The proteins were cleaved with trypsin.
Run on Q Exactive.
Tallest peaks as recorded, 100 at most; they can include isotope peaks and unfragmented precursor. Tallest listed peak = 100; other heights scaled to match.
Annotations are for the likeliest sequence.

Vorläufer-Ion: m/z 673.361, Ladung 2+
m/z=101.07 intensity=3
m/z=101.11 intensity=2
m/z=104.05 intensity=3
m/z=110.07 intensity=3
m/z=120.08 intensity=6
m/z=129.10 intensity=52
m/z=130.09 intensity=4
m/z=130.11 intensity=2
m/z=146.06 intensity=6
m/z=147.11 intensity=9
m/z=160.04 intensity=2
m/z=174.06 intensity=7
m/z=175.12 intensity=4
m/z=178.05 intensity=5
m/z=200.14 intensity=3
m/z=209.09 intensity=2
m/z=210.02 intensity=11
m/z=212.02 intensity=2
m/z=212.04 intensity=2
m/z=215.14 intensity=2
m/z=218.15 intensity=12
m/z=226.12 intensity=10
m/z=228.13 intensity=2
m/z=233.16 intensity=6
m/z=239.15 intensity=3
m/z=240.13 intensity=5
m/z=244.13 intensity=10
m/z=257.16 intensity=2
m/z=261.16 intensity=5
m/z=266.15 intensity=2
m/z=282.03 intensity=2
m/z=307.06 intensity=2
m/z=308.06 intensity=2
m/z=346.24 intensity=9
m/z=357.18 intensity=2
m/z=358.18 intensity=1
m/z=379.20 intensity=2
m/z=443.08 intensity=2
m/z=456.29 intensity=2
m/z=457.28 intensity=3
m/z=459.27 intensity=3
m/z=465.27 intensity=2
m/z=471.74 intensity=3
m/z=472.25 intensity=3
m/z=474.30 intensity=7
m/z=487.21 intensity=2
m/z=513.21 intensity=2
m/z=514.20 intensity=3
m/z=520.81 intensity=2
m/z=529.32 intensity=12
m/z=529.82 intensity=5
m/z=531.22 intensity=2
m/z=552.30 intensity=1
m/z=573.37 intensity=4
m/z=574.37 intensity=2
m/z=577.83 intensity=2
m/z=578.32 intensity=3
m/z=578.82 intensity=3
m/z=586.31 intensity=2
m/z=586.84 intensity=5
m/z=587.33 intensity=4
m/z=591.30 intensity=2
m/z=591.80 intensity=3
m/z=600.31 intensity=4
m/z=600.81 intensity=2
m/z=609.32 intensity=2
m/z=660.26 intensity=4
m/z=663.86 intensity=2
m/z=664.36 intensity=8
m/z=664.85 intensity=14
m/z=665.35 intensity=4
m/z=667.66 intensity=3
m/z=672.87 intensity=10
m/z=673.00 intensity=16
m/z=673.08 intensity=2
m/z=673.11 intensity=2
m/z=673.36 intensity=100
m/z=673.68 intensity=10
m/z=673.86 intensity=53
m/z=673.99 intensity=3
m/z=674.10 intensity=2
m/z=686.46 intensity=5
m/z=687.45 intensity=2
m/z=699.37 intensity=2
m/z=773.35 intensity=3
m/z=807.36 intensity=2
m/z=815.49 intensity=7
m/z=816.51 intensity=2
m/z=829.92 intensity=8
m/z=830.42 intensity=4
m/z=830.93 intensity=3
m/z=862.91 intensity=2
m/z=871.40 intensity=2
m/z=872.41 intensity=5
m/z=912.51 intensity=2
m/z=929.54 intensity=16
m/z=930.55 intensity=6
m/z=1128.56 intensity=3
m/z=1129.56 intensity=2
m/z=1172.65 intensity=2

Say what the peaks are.
immonium Q (101.07) | immonium K (101.11) | immonium M (104.05) | y1-H2O (129.10) | y1-NH3 (130.09) | y1-H2O iso1 (130.11) | a1 (146.06) | y1 (147.11) | b1 (174.06) | y2-H2O (200.14) | y2 (218.15) | internal VQ (228.13) | internal DK (244.13) | internal QK (257.16) | y3 (346.24) | y4-H2O (456.29) | y4-NH3 (457.28) | y8^2 (465.27) | y4 (474.30) | internal DKNE (487.21) | b4-H2O (513.21) | b4-NH3 (514.20) | y9-NH3^2 (520.81) | y9^2 (529.32) | y9^2 iso1 (529.82) | b4 (531.22) | y5 (573.37) | y5 iso1 (574.37) | y10-H2O^2 (577.83) | y10-NH3^2 (578.32) | y10-NH3^2 iso1 (578.82) | y10^2 (586.84) | y10^2 iso1 (587.33) | b10-H2O^2 (591.30) | b10-NH3^2 (591.80) | b10^2 (600.31) | b10^2 iso1 (600.81) | b5 (660.26) | p-H2O^2 (664.36) | p-NH3^2 (664.85) | p-NH3^2 iso1 (665.35) | p^2 (673.36) | p^2 iso1 (673.86) | y6 (686.46) | b6 (773.35) | y7 (815.49) | b7 (872.41) | y8-NH3 (912.51) | y8 (929.54) | y8 iso1 (930.55) | b9 (1128.56) | b9 iso1 (1129.56) | y10 (1172.65)

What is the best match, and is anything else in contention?
(+42.01)-MDKNELVQKAK, 99%

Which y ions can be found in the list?
y1, y2, y3, y4, y5, y6, y7, y8, y9 and y10.

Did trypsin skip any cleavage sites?
2, on the C-terminal side of K3 and K9.

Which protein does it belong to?
14-3-3 protein zeta/delta (YWHAZ, P63104, Homo sapiens), residues 1 to 11 (other genes whose proteins hold it: 2).

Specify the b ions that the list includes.
b1, b4, b5, b6, b7, b9 and b10.